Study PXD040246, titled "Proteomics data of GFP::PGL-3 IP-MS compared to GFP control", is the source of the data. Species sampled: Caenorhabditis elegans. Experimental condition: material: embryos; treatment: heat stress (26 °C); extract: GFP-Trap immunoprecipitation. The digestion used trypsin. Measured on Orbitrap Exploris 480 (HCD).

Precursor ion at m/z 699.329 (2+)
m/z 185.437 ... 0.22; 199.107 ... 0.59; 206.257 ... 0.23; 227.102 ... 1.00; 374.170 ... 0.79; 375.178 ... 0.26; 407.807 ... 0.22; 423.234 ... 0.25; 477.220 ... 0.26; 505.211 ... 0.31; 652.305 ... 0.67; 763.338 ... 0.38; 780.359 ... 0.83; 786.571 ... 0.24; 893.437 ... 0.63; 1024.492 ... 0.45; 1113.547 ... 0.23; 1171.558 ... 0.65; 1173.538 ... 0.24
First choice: PEFMIQGGDFTR, probability 99%
Modified residues: none | Cleavages seen: 6 of 11 | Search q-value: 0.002
Annotation: b2 at 227.102; y7 at 780.359; b3 at 374.170; y6 at 652.305; y10 at 1171.558; y8 at 893.437; a2 at 199.107; y9 at 1024.492; y7-NH3 at 763.338; b4 at 505.211; y3 at 423.234